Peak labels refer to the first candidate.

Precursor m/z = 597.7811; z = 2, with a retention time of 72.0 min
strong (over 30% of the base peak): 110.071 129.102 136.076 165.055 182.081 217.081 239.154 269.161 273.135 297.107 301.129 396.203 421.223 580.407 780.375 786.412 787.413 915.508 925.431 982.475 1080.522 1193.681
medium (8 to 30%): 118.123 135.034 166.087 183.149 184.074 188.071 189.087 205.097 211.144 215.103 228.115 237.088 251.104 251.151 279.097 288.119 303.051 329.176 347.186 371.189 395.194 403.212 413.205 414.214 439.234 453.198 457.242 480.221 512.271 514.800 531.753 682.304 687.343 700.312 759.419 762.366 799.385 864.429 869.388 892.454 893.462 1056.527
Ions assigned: 182.081 y1 +Y, 297.107 y2 +D, 217.081 b2 +SE, 288.119 b3 +A, 700.312 b7, 799.385 b8 +V, 279.097 y2-H2O, 682.304 b7-H2O, 189.087 a2, 136.076 imm(Y)
Ranking:
1. SEAPESVVVDY	0.99
PTMs: none | Theoretical neutral mass: 1193.5452 Da | Precursor error: +2.0 ppm | Cleavages seen: 6 of 10 | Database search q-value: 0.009

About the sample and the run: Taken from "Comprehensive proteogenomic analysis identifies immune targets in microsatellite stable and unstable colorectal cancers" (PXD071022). This one is from Homo sapiens. Sample details: material: primary tumor tissue (sigmoid colon); clinical group: colon adenocarcinoma; extract: HLA class I peptides (W6/32 immunoprecipitation). The samples were not digested with a protease. Data were collected on Orbitrap Ascend.